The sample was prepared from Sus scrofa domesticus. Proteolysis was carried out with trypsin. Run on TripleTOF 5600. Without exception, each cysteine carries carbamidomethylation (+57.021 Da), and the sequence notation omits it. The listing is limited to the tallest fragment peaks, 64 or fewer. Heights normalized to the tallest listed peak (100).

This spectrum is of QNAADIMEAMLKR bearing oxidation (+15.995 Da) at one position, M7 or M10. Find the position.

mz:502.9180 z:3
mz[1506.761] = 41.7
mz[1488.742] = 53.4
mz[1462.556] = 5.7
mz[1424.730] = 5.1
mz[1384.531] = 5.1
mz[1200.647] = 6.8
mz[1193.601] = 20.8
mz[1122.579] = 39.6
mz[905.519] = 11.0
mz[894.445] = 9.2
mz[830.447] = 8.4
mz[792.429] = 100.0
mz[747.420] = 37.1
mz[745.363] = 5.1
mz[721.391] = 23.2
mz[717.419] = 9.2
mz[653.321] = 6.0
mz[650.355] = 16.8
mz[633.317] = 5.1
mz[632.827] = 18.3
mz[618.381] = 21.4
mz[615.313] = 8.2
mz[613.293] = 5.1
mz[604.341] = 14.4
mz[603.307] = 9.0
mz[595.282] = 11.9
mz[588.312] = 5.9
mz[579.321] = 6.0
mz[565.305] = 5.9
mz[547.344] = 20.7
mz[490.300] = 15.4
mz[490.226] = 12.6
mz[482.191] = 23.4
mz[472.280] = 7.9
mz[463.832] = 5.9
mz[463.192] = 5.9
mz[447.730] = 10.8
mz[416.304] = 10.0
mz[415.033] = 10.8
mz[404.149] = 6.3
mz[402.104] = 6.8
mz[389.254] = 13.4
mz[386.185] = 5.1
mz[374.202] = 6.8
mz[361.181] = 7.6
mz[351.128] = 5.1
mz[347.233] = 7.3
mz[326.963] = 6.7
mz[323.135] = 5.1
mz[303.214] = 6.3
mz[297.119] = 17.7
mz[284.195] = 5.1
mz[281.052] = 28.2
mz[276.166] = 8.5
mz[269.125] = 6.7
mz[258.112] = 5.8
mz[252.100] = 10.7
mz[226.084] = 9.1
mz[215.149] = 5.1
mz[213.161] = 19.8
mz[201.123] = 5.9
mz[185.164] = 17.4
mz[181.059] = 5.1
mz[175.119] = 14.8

Modification at M7 explains y4+ at 547.344, y5+ at 618.381 and y6+ at 747.420; modification at M10 does not. The answer is M7, corresponding to QNAADIM[Oxidation]EAMLKR.

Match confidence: confident, 99%
Assigned peaks:
175.119	y1+
226.084	b2-NH3+
297.119	b3-NH3+
303.214	y2+
416.304	y3+
447.730	y7++
482.191	b5-H2O+
547.344	y4+
595.282	b6-H2O+
613.293	b6+
618.381	y5+
632.827	y11++
747.420	y6+
894.445	y7+
1122.579	y9+
1193.601	y10+
1200.647	y11-CH4SO+